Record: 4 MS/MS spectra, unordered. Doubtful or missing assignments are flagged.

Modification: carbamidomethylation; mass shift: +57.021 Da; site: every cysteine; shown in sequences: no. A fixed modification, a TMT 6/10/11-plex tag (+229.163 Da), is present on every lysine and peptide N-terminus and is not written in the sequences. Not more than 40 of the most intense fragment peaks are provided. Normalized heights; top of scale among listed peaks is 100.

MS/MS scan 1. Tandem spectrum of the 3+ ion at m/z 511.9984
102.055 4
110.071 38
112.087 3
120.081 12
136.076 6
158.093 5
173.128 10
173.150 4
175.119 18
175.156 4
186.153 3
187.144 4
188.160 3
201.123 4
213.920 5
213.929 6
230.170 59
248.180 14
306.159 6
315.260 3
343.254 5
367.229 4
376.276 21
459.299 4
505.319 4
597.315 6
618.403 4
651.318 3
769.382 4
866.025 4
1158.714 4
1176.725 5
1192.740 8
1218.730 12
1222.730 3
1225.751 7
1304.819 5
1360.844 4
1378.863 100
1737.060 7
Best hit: LKESLEK
Confidence: unlikely
Alternative assignments: LKTDLEK, unlikely; IKSELEK, unlikely
Another sequence also explains some of the peaks.
Ion assignments (best match): 102.055 = immonium E | 230.170 = whole tag | 315.260 = a1 | 343.254 = b1 | 376.276 = y1 | 505.319 = y2 | 618.403 = y3 | 1158.714 = b6

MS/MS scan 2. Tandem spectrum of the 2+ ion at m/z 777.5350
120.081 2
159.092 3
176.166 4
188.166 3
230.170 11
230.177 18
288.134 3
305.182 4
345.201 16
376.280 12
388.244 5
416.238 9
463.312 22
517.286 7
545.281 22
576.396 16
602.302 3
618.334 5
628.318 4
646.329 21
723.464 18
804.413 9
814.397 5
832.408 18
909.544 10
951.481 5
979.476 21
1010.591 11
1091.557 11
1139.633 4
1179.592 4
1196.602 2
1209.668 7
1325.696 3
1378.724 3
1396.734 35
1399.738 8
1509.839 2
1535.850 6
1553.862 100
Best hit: unknown

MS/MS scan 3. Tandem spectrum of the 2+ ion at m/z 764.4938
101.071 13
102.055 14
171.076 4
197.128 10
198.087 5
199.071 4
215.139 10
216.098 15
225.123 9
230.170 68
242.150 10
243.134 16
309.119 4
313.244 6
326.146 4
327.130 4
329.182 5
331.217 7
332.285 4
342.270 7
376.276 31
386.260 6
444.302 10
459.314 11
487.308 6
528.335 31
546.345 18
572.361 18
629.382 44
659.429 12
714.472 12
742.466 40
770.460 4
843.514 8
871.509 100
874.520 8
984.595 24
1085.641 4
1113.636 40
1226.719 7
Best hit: unassigned

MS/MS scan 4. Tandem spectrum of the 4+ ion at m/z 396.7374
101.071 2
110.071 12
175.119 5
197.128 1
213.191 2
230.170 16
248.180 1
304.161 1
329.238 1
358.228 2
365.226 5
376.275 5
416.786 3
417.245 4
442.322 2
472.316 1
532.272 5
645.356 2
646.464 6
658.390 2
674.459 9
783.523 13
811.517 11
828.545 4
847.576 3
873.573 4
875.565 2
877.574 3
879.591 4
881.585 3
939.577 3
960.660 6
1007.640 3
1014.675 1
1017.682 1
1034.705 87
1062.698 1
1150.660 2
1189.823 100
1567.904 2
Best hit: SKHQLDLER
Confidence: confident
Alternative assignments: -
Elemental formula: C63[13C]8H120N18[15N]2O20
Intensity explained: 27%
Source protein: Calpain-7 (CAPN7, Q9Y6W3)
Ion assignments: 101.071 = immonium Q | 110.071 = immonium H | 175.119 = y1 | 230.170 = whole tag | 304.161 = y2 | 417.245 = y3 | 532.272 = y4 | 645.356 = y5 | 646.464 = a2 | 674.459 = b2 | 783.523 = a3 | 811.517 = b3 | 939.577 = b4 | 1150.660 = b6-17

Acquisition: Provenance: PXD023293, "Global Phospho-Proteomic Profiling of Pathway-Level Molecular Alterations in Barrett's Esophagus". Sample: Homo sapiens. Digest: trypsin. MS used: Q Exactive HF-X. Where isotope peaks gave a fragment's charge, it was converted to its singly charged m/z.